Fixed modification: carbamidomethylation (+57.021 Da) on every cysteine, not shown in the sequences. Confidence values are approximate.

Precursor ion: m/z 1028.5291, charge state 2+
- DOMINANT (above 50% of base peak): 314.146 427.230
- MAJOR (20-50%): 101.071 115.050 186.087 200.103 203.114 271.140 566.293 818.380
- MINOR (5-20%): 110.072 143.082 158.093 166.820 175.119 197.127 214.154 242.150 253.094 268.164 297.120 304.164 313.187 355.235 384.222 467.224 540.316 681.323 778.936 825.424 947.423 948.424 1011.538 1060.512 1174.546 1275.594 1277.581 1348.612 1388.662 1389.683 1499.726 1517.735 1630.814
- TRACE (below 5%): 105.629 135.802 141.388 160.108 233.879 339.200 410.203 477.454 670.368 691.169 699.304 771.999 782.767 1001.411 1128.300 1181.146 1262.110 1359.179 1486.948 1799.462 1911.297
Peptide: [+43.0058]-AAQLLQLTNLEHDVYER, 0.99
Modified residues: carbamylation on the N-terminus; Chemical formula: C89H142N26O30; Mass error: +2.5 ppm; Intensity explained: 69%; Precursor neutral mass: 2055.044 Da; Residues whose order the peaks leave open: Q6-L7
Peak identities:
b(3)	314.15
b(4)	427.23
int(AQ)	200.10
y(4)	566.29
b(2)	186.09
b(1)	115.05
y(6)	818.38
Q immonium	101.07
y(10)	1275.59
y(1)	175.12
y(3)	467.22
int(AQL)	313.19
int(QLL)	355.24
int(QL)	242.15
a(2)	158.09
y(9)	1174.55
y(7) isotope	948.42
b(5)	540.32
y(7)	947.42
y(8)	1060.51
y(5)	681.32
b(3)-NH3	297.12
H immonium	110.07
int(HD)	253.09
int(QL-CO)	214.15
y(12)-NH3	1499.73
y(2)	304.16
b(4)-NH3	410.20

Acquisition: Organism(s): Homo sapiens. Sample details: clinical group: histologically normal; time: adult; material: monocytes; extract: basic reversed-phase peptide fractionation; method: basic reversed-phase fractionation, LTQ Orbitrap Velos; fraction: 20. Fragmentation | HCD.